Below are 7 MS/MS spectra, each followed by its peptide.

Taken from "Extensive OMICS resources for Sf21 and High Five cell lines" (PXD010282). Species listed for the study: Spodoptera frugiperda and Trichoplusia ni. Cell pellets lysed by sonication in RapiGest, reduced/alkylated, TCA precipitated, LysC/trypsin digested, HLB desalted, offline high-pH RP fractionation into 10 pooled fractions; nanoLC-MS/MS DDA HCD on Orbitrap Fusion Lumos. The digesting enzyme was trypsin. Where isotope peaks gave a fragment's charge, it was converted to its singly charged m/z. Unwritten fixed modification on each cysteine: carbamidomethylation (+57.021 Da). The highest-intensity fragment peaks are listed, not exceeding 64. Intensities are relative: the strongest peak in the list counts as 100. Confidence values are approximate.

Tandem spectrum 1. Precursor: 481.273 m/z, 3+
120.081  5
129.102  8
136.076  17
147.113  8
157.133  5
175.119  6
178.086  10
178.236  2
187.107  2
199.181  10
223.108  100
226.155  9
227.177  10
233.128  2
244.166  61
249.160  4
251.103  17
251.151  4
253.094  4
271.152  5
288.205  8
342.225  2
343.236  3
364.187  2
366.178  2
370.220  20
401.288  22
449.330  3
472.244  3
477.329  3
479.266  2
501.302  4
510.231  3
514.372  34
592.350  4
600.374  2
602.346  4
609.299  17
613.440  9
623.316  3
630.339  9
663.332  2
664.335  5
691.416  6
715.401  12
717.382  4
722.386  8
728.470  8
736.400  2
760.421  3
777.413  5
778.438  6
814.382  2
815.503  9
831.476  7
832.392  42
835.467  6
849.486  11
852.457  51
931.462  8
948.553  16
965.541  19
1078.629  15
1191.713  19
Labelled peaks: 129.10 = y1-H2O | 136.08 = imm Y | 147.11 = y1 | 187.11 = internal VS | 199.18 = internal LL-CO | 223.11 = a2 | 226.16 = y2-H2O | 227.18 = internal LL | 244.17 = y2 | 251.10 = b2 | 251.15 = internal LH | 253.09 = internal HD | 343.24 = y3 | 364.19 = b3 | 366.18 = internal LHD | 501.30 = y5 | 600.37 = y6 | 715.40 = y7 | 852.46 = y8 | 965.54 = y9 | 1078.63 = y10 | 1191.71 = y11
Potential peptides:
1. SYLLLHDVSAVPK, 0.99
Intensity explained: 53%
Bonds covered: 10 of 12
Stretches of unproven order: S1-Y2, S9-A10

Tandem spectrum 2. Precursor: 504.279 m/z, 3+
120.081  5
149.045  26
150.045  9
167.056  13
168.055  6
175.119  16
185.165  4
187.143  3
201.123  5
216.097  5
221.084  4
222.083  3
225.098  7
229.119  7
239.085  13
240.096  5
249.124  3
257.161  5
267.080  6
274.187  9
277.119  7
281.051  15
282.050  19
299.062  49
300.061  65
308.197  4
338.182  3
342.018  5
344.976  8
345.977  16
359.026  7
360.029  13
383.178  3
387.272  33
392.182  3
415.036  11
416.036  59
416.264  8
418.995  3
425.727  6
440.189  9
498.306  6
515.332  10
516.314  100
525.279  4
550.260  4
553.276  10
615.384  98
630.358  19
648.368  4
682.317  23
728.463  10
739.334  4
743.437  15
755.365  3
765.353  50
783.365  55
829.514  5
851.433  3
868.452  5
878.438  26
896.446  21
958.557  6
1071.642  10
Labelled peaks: 175.12 = y1 | 201.12 = internal VE-CO | 216.10 = b2 | 225.10 = internal SH | 229.12 = internal VE | 257.16 = y2-NH3 | 274.19 = y2 | 308.20 = y5(2+) | 338.18 = internal SHL | 383.18 = b7-H2O(2+) | 387.27 = y3 | 392.18 = b7(2+) | 440.19 = b4 | 498.31 = y4-H2O | 516.31 = y4 | 525.28 = a5 | 553.28 = b5 | 615.38 = y5 | 648.37 = y11(2+) | 682.32 = b6 | 728.46 = y6 | 755.37 = a7 | 765.35 = b7-H2O | 783.37 = b7 | 829.51 = y7 | 868.45 = a8 | 878.44 = b8-H2O | 896.45 = b8 | 958.56 = y8 | 1071.64 = y9
Potential peptides:
1. SQSHLETIVELVR, 0.99
Intensity explained: 55%
Bonds covered: 10 of 12
Stretches of unproven order: S1-Q2, S3-H4

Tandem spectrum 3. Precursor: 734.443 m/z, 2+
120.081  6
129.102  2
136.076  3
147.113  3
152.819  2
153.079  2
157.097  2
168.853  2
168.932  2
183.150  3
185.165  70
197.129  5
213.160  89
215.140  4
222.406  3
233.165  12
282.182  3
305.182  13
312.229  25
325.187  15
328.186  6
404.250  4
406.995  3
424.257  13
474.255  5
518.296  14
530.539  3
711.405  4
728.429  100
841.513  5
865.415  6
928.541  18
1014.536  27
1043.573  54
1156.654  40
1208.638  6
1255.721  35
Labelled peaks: 129.10 = y1-H2O | 147.11 = y1 | 185.17 = a2 | 213.16 = b2 | 305.18 = y3 | 312.23 = b3 | 325.19 = internal PLN | 328.19 = internal VLD | 404.25 = y4 | 424.26 = internal PLNV | 518.30 = y5 | 711.41 = y7-NH3 | 728.43 = y7 | 841.51 = y8 | 928.54 = y9 | 1043.57 = y10 | 1156.65 = y11 | 1255.72 = y12
Potential peptides:
1. VIVLDSLPLNVTGK, 0.99
Intensity explained: 84%
Bonds covered: 10 of 13
Stretches of unproven order: V1-I2, P8-L9, T12-G13

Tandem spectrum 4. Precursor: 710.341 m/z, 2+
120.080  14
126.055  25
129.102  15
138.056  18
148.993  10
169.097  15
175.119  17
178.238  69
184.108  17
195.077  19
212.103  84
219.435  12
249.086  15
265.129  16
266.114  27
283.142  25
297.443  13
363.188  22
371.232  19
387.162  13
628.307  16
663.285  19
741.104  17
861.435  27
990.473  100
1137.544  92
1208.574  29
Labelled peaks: 120.08 = imm F | 129.10 = y1-H2O | 169.10 = internal PA | 184.11 = a2 | 195.08 = b2-NH3 | 212.10 = b2 | 265.13 = b3-H2O | 266.11 = b3-NH3 | 283.14 = b3 | 363.19 = y3 | 861.44 = y9 | 990.47 = y10 | 1137.54 = y11 | 1208.57 = y12
Potential peptides:
1. NPAFEDAAAAVSEK, 0.90
Intensity explained: 66%
Bonds covered: 5 of 13
Stretches of unproven order: N1-P2, D6-V11, S12-K14

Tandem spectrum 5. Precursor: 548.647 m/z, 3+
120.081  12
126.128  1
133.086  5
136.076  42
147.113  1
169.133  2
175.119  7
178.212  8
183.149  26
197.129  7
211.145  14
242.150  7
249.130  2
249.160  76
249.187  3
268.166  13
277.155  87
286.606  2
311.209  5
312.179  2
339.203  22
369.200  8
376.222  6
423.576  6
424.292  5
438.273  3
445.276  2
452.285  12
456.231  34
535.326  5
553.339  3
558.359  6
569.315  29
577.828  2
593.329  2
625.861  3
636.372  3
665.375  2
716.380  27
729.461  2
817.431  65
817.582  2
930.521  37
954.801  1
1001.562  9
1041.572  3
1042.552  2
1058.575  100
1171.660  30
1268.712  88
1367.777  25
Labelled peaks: 120.08 = imm F | 136.08 = imm Y | 169.13 = internal VP-CO | 175.12 = y1 | 183.15 = internal PL-CO | 197.13 = internal VP | 211.15 = internal PL | 242.15 = internal LGA | 249.16 = a2 | 268.17 = internal PLG | 277.16 = b2 | 312.18 = y2 | 339.20 = internal PLGA | 369.20 = y3 | 376.22 = b3 | 423.58 = y12(3+) | 452.29 = internal PLGAL | 456.23 = y4 | 553.34 = internal PLGALT | 569.32 = y5 | 716.38 = y6 | 817.43 = y7 | 930.52 = y8 | 1001.56 = y9 | 1058.58 = y10 | 1171.66 = y11 | 1268.71 = y12 | 1367.78 = y13
Potential peptides:
1. YLVPLGALTFLSGHR, 0.99
Intensity explained: 92%
Bonds covered: 13 of 14
Stretches of unproven order: Y1-L2

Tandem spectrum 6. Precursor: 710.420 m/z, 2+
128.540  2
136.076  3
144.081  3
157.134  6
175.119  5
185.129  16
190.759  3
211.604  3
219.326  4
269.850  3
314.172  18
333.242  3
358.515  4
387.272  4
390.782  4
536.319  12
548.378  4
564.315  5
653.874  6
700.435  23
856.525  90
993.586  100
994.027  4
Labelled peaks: 157.13 = a2 | 175.12 = y1 | 185.13 = b2 | 314.17 = b3 | 387.27 = y3 | 536.32 = a5 | 564.32 = b5 | 653.87 = y12(2+) | 700.44 = y6 | 856.53 = y8 | 993.59 = y9
Potential peptides:
1. LAELHGVIAELVR, 0.99
Intensity explained: 87%
Bonds covered: 8 of 12
Stretches of unproven order: G6-V7, I8-E10, L11-V12

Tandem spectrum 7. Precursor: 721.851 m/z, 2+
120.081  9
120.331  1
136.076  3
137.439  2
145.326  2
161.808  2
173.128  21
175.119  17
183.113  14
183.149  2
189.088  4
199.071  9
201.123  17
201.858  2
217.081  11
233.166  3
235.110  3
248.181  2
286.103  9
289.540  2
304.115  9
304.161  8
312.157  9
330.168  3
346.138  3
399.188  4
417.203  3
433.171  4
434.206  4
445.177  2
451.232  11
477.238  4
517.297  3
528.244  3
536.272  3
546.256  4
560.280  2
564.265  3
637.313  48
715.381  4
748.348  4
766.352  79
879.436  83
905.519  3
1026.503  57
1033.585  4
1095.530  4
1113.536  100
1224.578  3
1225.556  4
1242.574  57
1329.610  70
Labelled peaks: 120.08 = imm F | 173.13 = a2 | 175.12 = y1 | 183.11 = b2-H2O | 189.09 = internal SE-CO | 199.07 = internal SE-H2O | 201.12 = b2 | 217.08 = internal SE | 235.11 = internal SF | 286.10 = internal SES-H2O | 304.12 = internal SES | 304.16 = y2 | 312.16 = b3-H2O | 330.17 = b3 | 399.19 = b4-H2O | 417.20 = b4 | 434.21 = y3-NH3 | 451.23 = y3 | 477.24 = internal ESFI | 536.27 = a5 | 546.26 = b5-H2O | 564.27 = b5 | 637.31 = y4 | 748.35 = y5-H2O | 766.35 = y5 | 879.44 = y6 | 1026.50 = y7 | 1095.53 = y8-H2O | 1113.54 = y8 | 1224.58 = y9-H2O | 1225.56 = y9-NH3 | 1242.57 = y9 | 1329.61 = y10
Potential peptides:
1. LSESFIEWFER, 0.99
Intensity explained: 93%
Bonds covered: 10 of 10
Stretches of unproven order: none